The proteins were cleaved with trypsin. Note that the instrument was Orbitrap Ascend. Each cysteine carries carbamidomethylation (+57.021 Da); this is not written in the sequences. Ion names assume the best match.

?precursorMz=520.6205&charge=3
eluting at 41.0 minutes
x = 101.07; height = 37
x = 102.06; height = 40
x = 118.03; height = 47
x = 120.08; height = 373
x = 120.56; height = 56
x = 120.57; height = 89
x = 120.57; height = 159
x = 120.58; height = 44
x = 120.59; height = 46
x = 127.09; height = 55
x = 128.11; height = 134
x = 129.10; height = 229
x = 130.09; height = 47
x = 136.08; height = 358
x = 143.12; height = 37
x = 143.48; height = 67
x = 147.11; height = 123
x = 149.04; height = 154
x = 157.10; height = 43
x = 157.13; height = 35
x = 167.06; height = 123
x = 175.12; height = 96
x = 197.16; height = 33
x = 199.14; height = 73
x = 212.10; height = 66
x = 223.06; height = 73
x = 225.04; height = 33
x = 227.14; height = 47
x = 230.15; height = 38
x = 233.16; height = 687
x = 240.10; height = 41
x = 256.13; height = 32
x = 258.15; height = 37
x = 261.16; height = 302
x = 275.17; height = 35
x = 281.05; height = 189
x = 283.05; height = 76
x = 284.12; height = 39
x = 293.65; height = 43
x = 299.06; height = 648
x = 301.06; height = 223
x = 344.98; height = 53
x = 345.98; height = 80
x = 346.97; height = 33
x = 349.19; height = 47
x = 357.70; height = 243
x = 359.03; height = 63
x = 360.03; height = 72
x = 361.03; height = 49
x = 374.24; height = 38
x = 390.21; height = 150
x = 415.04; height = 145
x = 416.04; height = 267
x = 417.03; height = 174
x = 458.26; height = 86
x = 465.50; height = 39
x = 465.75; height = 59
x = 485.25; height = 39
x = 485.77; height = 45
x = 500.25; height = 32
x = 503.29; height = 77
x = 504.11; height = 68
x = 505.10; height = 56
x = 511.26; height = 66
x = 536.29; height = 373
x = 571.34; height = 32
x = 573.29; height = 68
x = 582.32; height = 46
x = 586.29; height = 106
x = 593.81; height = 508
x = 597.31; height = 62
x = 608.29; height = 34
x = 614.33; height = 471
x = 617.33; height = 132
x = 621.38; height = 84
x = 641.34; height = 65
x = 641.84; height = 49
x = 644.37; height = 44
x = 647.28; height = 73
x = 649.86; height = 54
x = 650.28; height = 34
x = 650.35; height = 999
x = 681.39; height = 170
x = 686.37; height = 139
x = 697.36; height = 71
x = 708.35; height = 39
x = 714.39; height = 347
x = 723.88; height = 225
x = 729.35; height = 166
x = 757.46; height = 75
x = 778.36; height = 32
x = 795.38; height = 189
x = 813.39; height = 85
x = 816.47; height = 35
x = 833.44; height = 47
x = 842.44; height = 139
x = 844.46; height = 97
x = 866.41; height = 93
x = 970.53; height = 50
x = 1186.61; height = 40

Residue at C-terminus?
Residue: lysine (K).

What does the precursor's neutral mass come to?
Neutral mass = 3 × (m/z − 1.00728) = 1558.840 Da.

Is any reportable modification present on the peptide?
Yes, deamidation on N4.

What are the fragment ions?
y11²⁺ (650.35), a2 (233.16), y10²⁺ (593.81), y5 (614.33), F immonium (120.08), y9²⁺ (536.29), b2 (261.16), y1-H2O (129.10), y12²⁺ (723.88), y6 (729.35), y7 (842.44), y1 (147.11), int LN[Deamidated]TK (458.26), b5-NH3 (573.29), y11-H2O²⁺ (641.34), y8 (970.53), y11-NH3²⁺ (641.84), y1-NH3 (130.09), y8²⁺ (485.77), y10 (1186.61), b3 (374.24), y2-NH3 (258.15), Q immonium (101.07), y2 (275.17), y4-NH3 (500.25)

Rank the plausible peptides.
{"LFLN[Deamidated]TKIDPNQQK": 0.99}

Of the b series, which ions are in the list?
b2 and b3.